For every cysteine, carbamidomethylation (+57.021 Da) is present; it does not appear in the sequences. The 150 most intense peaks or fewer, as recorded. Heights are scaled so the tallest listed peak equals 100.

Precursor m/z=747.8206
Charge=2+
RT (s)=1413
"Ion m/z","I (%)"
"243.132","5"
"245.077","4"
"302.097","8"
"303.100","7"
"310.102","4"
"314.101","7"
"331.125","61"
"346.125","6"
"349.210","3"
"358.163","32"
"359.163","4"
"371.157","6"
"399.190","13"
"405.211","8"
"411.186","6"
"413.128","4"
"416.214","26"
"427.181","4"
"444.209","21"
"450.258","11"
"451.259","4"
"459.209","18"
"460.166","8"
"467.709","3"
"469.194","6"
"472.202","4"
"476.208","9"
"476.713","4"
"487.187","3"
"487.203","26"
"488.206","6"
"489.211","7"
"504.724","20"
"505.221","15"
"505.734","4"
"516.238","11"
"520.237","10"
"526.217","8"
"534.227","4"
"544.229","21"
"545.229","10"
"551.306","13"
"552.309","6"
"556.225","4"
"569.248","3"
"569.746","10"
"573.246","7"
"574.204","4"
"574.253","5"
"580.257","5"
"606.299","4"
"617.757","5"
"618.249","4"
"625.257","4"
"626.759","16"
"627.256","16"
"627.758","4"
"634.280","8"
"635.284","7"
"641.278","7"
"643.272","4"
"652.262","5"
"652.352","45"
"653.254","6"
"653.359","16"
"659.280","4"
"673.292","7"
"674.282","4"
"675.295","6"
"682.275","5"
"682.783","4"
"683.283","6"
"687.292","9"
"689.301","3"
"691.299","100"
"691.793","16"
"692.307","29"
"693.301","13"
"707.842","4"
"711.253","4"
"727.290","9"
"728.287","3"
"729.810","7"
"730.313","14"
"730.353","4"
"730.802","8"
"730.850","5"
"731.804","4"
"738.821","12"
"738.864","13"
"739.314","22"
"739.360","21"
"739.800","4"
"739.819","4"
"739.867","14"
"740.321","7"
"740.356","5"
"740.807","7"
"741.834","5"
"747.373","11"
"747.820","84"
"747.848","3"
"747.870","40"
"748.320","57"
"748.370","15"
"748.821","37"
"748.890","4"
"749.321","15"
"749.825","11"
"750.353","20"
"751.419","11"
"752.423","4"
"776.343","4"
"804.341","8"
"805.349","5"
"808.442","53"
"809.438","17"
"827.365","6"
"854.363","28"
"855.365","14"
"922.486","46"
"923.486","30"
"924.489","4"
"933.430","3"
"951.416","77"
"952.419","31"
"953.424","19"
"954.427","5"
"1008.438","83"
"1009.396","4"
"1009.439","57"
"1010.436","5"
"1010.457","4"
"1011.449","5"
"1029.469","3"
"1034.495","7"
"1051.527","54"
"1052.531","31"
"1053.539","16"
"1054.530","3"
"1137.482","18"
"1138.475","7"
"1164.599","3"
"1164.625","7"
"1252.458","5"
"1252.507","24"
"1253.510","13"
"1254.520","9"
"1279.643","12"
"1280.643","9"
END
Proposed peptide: LEDEGPYGNDETR
Estimated confidence: 99%
Next best: none found
Molecular formula: C61H91N17O27
Theoretical neutral mass: 1493.6270 Da
Precursor mass error: -0.3 ppm
Matched intensity: 52%
Bond coverage: 9 of 12
Observed mass: 1493.627 Da
Peak identities: {"691.30": "y6", "747.82": "parent++", "1008.44": "y9", "951.42": "y8", "748.32": "parent++ iso1", "1009.44": "y9 iso1", "748.82": "parent++ iso2", "358.16": "b3", "952.42": "y8 iso1", "692.31": "y6 iso1", "854.36": "y7", "487.20": "b4", "1252.51": "y11", "739.31": "parent-NH3++", "544.23": "b5", "504.72": "y9++", "953.42": "y8 iso2", "459.21": "a4", "1137.48": "y10", "626.76": "y11++", "627.26": "y11++ iso1", "749.32": "parent++ iso3", "505.22": "y9++ iso1", "855.37": "y7 iso1", "1253.51": "y11 iso1", "738.82": "parent-H2O++", "520.24": "y4", "545.23": "b5 iso1", "1254.52": "y11 iso2", "476.21": "y8++", "804.34": "b7", "405.21": "y3", "634.28": "y5", "302.10": "internal DEG", "460.17": "internal NDET", "526.22": "b5-H2O", "641.28": "b6", "740.32": "parent-NH3++ iso2", "673.29": "y6-H2O", "488.21": "b4 iso1", "469.19": "b4-H2O", "683.28": "y12-H2O++ iso2", "346.13": "internal DET", "682.28": "y12-H2O++", "243.13": "b2", "617.76": "y11-H2O++", "1010.44": "y9 iso2", "805.35": "b7 iso1", "954.43": "y8 iso3", "359.16": "b3 iso1", "618.25": "y11-NH3++", "739.82": "parent-NH3++ iso1", "776.34": "a7", "674.28": "y6-NH3", "476.71": "y8++ iso1", "245.08": "internal ED", "627.76": "y11++ iso2", "682.78": "y12-H2O++ iso1", "569.25": "y10++"}

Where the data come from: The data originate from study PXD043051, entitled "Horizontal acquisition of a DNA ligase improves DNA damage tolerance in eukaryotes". Organism(s): Adineta vaga. Experimental condition: material: whole animal soluble protein extract. The digest was prepared with trypsin. Tandem mass spectra were obtained on timsTOF Pro.